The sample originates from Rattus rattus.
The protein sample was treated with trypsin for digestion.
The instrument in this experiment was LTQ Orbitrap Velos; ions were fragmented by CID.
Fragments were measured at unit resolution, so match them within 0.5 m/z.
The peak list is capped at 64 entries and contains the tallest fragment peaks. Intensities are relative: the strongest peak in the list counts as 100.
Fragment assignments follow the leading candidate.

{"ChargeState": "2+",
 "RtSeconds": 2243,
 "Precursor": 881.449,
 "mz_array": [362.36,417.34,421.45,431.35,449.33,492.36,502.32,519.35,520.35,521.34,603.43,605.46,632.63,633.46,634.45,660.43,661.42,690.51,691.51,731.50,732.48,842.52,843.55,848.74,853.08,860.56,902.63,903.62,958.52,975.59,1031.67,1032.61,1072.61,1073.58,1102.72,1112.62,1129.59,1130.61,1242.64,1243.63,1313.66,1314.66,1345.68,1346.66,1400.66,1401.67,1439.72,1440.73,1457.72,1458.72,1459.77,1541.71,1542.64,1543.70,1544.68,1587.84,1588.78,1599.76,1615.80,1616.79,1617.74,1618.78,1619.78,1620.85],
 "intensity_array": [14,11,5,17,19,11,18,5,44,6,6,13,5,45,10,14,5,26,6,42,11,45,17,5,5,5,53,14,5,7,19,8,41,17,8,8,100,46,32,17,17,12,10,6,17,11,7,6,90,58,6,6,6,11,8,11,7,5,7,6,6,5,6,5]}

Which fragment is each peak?
362.36 is b1 | 417.34 is y3 | 421.45 is a2 | 431.35 is b2-H2O | 449.33 is b2 | 492.36 is a3 | 502.32 is b3-H2O | 520.35 is b3 | 521.34 is b3 iso1 | 603.43 is y5 | 605.46 is a4 | 633.46 is b4 | 634.45 is b4 iso1 | 660.43 is y6 | 661.42 is y6 iso1 | 690.51 is b5 | 691.51 is b5 iso1 | 731.50 is y7 | 732.48 is y7 iso1 | 860.56 is y8 | 902.63 is b7 | 903.62 is b7 iso1 | 958.52 is y9-NH3 | 975.59 is y9 | 1031.67 is b8 | 1032.61 is b8 iso1 | 1072.61 is y10 | 1073.58 is y10 iso1 | 1102.72 is b9 | 1112.62 is y11-NH3 | 1129.59 is y11 | 1130.61 is y11 iso1 | 1242.64 is y12 | 1243.63 is y12 iso1 | 1313.66 is y13 | 1314.66 is y13 iso1 | 1345.68 is b12 | 1346.66 is b12 iso1 | 1400.66 is y14 | 1401.67 is y14 iso1 | 1587.84 is b14 | 1588.78 is b14 iso1

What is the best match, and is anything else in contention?
[+304.2054]-GSALGPDEAGGELER
Probability correct: 99%
Could also be: none found

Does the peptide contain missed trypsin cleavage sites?
Zero.

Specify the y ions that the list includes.
y3, y5, y6, y7, y8, y9, y10, y11, y12, y13 and y14.

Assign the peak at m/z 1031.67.
m/z 1031.67 is b8: the first 8 residues (GSALGPDE), charge 1+.

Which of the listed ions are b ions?
b1, b2, b3, b4, b5, b7, b8, b9, b12 and b14.